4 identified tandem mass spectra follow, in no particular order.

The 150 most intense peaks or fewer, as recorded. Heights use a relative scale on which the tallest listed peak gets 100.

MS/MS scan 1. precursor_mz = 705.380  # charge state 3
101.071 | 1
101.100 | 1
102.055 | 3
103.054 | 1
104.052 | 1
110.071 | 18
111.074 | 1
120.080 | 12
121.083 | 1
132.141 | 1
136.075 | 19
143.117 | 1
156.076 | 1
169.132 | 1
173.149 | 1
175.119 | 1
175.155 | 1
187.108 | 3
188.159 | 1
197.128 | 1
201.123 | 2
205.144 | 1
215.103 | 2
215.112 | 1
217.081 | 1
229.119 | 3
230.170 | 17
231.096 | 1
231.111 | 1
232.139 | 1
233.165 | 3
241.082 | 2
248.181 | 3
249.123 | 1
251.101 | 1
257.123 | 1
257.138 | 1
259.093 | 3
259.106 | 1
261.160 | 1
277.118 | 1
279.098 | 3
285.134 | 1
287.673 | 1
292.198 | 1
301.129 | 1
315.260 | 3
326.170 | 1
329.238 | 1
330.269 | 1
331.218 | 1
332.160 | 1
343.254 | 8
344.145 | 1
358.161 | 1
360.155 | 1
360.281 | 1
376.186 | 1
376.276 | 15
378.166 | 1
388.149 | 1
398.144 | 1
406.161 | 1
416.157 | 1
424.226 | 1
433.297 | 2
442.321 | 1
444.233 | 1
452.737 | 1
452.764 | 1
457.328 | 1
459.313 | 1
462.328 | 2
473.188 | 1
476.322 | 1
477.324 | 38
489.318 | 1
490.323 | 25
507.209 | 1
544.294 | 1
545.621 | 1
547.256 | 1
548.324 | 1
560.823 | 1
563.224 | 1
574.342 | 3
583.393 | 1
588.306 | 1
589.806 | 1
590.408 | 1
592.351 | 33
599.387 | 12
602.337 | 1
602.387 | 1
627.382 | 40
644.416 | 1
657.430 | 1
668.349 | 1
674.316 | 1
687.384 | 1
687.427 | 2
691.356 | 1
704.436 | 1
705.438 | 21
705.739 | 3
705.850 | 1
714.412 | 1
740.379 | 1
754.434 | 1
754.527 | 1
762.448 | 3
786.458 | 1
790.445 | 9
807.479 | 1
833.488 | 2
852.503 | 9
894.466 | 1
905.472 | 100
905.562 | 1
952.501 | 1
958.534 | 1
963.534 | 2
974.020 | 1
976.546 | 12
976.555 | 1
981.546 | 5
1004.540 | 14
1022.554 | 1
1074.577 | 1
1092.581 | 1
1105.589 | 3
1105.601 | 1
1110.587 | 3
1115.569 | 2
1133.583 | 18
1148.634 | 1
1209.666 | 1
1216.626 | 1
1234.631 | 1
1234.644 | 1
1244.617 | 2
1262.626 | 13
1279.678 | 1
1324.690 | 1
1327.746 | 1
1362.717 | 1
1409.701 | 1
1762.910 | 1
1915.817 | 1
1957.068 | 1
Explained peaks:
y_1 +K(tmt)	376.28
y_2 +T	477.32
y_3 +D	592.35
y_5 +FL	852.50
y_6 +E	981.55
y_7 +E	1110.59
y_8 +V	1209.67
y_9 +D	1324.69
b_1 +(tmt)-I	343.25
b_2 +F	490.32
b_3 +H	627.38
b_4 +Y	790.45
b_5 +D	905.47
b_6 +V	1004.54
b_7 +E	1133.58
b_8 +E	1262.63
b_9 +F	1409.70
y_2-H2O	459.31
y_3-H2O	574.34
y_3-H2O^2	287.67
y_4-H2O	687.43
y_6-H2O	963.53
y_7-H2O	1092.58
b_5-H2O^2	444.23
b_7-H2O	1115.57
b_8-H2O	1244.62
a_1	315.26
a_2	462.33
a_3	599.39
a_4	762.45
a_6	976.55
a_7	1105.59
a_8	1234.63
int. DV-CO	187.11
int. VE-CO	201.12
int. DV	215.10
int. DT	217.08
int. VE	229.12
int. EE-CO	231.10
int. FL-CO	233.17
int. EE-H2O	241.08
int. EF-CO	249.12
int. YD-CO	251.10
int. FH-CO	257.14
int. EE	259.09
int. EF-H2O	259.11
int. FL	261.16
int. EF	277.12
int. YD	279.10
int. FH	285.13
int. HY	301.13
int. DVE	344.15
int. VEE	358.16
int. FLD	376.19
int. YDV	378.17
int. EEF-H2O	388.15
int. EEF	406.16
int. HYD	416.16
int. DVEE	473.19
int. YDVE	507.21
int. FHYD	563.22
imm E	102.06
imm H	110.07
imm F	120.08
imm Y	136.08
intact tag	230.17
imm H+i	111.07
imm F+i	121.08
Possible sequences:
1. (tmt)-IFHYDVEEFLDTK(tmt), near certain, 99%
Mods: a TMT 6/10/11-plex tag on the N-terminus and a TMT 6/10/11-plex tag on K13; Specificity: one end was not made by the enzyme

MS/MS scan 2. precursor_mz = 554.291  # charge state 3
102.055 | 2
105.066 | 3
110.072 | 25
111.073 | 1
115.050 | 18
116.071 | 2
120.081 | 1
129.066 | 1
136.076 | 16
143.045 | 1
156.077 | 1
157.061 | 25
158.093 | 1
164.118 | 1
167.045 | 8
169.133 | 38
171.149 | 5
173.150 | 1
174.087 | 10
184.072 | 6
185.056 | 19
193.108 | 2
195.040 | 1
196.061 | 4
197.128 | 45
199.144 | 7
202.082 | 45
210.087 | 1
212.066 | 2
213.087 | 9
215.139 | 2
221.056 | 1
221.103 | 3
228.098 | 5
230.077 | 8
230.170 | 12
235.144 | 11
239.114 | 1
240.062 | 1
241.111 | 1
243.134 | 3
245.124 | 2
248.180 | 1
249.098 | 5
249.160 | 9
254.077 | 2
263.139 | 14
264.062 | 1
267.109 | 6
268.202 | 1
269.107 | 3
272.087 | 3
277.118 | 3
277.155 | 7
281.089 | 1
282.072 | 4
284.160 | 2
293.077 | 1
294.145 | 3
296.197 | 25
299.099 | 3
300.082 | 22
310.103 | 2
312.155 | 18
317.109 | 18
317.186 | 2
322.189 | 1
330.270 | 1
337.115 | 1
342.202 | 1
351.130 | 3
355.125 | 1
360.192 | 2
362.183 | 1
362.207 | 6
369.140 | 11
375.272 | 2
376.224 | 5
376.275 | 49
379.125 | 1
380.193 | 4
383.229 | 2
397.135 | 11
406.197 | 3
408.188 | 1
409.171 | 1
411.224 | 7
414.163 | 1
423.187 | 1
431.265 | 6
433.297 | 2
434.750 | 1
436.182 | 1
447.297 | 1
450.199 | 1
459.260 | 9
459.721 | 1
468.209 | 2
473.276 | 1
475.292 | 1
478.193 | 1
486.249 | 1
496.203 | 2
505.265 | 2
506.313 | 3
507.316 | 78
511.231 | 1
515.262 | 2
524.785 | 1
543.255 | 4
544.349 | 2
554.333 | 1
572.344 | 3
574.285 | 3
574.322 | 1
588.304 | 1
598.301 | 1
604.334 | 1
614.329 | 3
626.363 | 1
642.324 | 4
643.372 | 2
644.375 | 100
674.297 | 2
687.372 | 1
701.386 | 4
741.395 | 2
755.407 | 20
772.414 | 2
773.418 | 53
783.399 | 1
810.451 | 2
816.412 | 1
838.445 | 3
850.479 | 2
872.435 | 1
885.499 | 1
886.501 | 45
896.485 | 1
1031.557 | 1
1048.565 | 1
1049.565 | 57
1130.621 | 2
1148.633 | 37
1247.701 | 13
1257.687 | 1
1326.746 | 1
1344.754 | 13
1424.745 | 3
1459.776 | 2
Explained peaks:
y_1 +K(tmt)	376.28
y_2 +M	507.32
y_3 +H	644.38
y_4 +E	773.42
y_5 +L	886.50
y_6 +Y	1049.57
y_7 +V	1148.63
y_8 +V	1247.70
y_9 +P	1344.75
y_10 +D	1459.78
b_2 +SN	202.08
b_3 +D	317.11
b_4 +P	414.16
y_3-H2O	626.36
y_4-H2O	755.41
y_5-H2O^2	434.75
y_6-H2O	1031.56
y_7-H2O	1130.62
y_9-H2O	1326.75
b_2-H2O	184.07
b_2-NH3	185.06
b_3-H2O	299.10
b_3-NH3	300.08
b_4-NH3	397.14
b_5-NH3	496.20
a_2	174.09
int. PV-CO	169.13
int. VV-CO	171.15
int. PV	197.13
int. VV	199.14
int. DP	213.09
int. LE-CO	215.14
int. ND	230.08
int. VY-CO	235.14
int. EH-CO	239.11
int. HM-CO	241.11
int. LE	243.13
int. EH-H2O	249.10
int. YL-CO	249.16
int. VY	263.14
int. EH	267.11
int. HM	269.11
int. YL	277.16
int. PVV	296.20
int. DPV	312.16
int. LEH-H2O	362.18
int. VVY	362.21
int. VYL	376.22
int. LEH	380.19
int. YLE	406.20
int. DPVV	411.22
int. PVVY	459.26
int. VVYL	475.29
int. VYLE	505.27
int. LEHM	511.23
int. YLEH	543.26
int. PVVYL	572.34
int. PVVYLE	701.39
imm E	102.06
imm H	110.07
imm Y	136.08
intact tag	230.17
Possible sequences:
1. SNDPVVYLEHMK(tmt), near certain, 99%
Mods: a TMT 6/10/11-plex tag on K12

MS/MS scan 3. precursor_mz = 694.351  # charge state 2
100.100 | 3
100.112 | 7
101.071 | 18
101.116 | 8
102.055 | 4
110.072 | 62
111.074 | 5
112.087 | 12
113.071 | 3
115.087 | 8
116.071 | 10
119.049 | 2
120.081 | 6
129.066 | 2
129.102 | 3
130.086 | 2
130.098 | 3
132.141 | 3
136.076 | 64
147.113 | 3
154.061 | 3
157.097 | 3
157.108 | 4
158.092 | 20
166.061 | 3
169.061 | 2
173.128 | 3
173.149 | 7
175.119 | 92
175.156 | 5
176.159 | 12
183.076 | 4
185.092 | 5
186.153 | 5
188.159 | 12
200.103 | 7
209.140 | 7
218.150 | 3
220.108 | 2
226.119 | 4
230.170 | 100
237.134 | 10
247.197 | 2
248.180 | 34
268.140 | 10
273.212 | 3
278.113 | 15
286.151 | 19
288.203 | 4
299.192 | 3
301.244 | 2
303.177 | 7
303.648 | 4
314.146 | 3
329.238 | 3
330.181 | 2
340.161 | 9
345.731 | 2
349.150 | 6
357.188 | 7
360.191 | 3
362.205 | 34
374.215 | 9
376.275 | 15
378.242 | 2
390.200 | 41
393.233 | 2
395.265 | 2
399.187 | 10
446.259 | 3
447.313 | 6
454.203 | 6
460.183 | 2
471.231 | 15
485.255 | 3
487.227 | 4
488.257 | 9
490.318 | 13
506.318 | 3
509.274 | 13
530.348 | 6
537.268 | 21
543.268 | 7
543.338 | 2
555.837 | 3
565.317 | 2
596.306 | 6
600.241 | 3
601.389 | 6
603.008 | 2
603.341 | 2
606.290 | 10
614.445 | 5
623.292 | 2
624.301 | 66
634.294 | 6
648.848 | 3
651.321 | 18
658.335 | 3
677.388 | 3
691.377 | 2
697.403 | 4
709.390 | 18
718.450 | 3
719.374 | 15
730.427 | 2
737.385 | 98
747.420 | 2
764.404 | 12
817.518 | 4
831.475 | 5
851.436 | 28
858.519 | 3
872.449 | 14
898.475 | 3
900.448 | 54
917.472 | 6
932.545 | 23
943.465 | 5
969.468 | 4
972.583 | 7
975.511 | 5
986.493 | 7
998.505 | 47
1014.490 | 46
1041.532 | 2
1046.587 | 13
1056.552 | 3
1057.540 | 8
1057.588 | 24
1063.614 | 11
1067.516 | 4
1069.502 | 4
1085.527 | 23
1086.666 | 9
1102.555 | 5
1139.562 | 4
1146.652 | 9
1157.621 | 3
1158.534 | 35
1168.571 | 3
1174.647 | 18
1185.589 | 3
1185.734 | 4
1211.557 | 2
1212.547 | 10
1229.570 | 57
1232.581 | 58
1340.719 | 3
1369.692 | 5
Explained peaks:
y_1 +R	175.12
y_2 +Q	303.18
y_3 +A	374.22
y_4 +N	488.26
y_5 +Y	651.32
y_6 +L	764.40
y_7 +S	851.44
y_8 +F	998.51
b_1 +(tmt)-C(cam)	390.20
b_2 +F	537.27
b_3 +S	624.30
b_4 +L	737.39
b_5 +Y	900.45
b_6 +N	1014.49
b_7 +A	1085.53
y_1-H2O	157.11
y_1-NH3	158.09
y_2-NH3	286.15
y_3-NH3	357.19
y_4-NH3	471.23
y_5-NH3	634.29
b_3-H2O	606.29
b_4-H2O	719.37
b_7-H2O	1067.52
a_1	362.21
a_2	509.27
a_3	596.31
a_4	709.39
a_5	872.45
a_6	986.49
a_7	1057.54
int. AQ	200.10
int. YN	278.11
int. NAQ	314.15
int. YNA	349.15
imm Q	101.07
imm R-NH3	112.09
imm F	120.08
imm Y	136.08
intact tag	230.17
Possible sequences:
1. (tmt)-C(cam)FSLYNAQR, near certain, 99%
Mods: a TMT 6/10/11-plex tag on the N-terminus and carbamidomethylation on C1; From protein: HTH-type transcriptional regulator MgrA (mgrA, P0C1S0); Residues: 12-20; Specificity: one end was not made by the enzyme

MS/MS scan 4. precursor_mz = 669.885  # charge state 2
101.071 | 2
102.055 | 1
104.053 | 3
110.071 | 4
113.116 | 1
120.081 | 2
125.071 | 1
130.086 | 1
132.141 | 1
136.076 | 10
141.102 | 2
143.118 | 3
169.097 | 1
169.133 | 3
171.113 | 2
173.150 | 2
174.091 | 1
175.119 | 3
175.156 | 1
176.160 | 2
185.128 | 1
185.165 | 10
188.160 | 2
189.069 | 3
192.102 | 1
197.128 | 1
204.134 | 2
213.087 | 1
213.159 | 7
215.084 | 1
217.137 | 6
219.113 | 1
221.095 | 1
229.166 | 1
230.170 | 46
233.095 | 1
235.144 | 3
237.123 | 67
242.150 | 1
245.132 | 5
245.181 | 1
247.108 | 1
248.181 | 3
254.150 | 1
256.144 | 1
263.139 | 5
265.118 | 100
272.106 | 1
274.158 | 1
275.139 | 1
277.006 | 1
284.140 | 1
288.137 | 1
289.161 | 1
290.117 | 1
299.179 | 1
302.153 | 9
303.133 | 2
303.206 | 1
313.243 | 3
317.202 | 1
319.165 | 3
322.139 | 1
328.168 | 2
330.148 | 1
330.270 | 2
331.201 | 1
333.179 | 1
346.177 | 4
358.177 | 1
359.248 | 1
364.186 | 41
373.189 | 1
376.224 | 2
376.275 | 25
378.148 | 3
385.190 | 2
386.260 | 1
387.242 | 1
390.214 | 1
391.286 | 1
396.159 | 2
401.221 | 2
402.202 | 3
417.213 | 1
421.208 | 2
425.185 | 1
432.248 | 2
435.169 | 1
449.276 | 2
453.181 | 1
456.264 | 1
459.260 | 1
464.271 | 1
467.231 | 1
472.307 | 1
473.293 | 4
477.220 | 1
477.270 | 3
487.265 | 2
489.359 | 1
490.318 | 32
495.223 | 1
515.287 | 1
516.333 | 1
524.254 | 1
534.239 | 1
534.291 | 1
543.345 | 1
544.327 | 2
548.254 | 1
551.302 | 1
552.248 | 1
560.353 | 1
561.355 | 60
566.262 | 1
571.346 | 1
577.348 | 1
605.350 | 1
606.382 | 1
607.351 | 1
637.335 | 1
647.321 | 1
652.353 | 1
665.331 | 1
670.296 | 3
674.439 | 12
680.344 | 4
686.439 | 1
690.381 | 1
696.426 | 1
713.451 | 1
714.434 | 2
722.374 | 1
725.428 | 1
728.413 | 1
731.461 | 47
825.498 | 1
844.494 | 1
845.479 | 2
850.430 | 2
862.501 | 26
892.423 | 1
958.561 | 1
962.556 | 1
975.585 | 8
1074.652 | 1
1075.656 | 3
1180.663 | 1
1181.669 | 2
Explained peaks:
y_1 +K(tmt)	376.28
y_2 +N	490.32
y_3 +A	561.36
y_4 +I	674.44
y_5 +G	731.46
y_6 +M	862.50
y_7 +I	975.59
y_8 +V	1074.65
b_2 +TY	265.12
b_3 +V	364.19
b_4 +I	477.27
b_6 +MG	665.33
y_1-NH3	359.25
y_2-H2O	472.31
y_2-NH3	473.29
y_3-H2O	543.35
y_3-NH3	544.33
y_5-NH3	714.43
y_6-NH3	845.48
y_7-NH3	958.56
b_2-H2O	247.11
b_3-H2O	346.18
b_4-H2O	459.26
b_6-H2O	647.32
a_2	237.12
a_4	449.28
a_6	637.34
int. GI-CO	143.12
int. GI	171.11
int. IA	185.13
int. VI-CO	185.17
int. MG	189.07
int. VI	213.16
int. IM-CO	217.14
int. YV-CO	235.14
int. GIA	242.15
int. IM	245.13
int. YV	263.14
int. IMG	302.15
int. MGIA	373.19
int. YVI	376.22
int. VIMG	401.22
imm M	104.05
imm Y	136.08
intact tag	230.17
Possible sequences:
1. TYVIMGIANK(tmt), near certain, 99%
Mods: a TMT 6/10/11-plex tag on K10

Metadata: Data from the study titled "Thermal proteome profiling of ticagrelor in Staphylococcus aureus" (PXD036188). This one is from Staphylococcus aureus. Two-dimensional thermal proteome profiling (temperature and ticagrelor concentration) was used to find proteins whose stability or abundance changes when Staphylococcus aureus lysate or live cells are exposed to the antiplatelet drug ticagrelor. This was part of a study of drug combinations in Gram-positive bacteria, where ticagrelor synergised with cationic antibiotics. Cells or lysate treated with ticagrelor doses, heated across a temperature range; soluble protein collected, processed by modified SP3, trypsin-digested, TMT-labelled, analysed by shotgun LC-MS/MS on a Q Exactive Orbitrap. Digestion enzyme: trypsin. These spectra were measured on Q Exactive.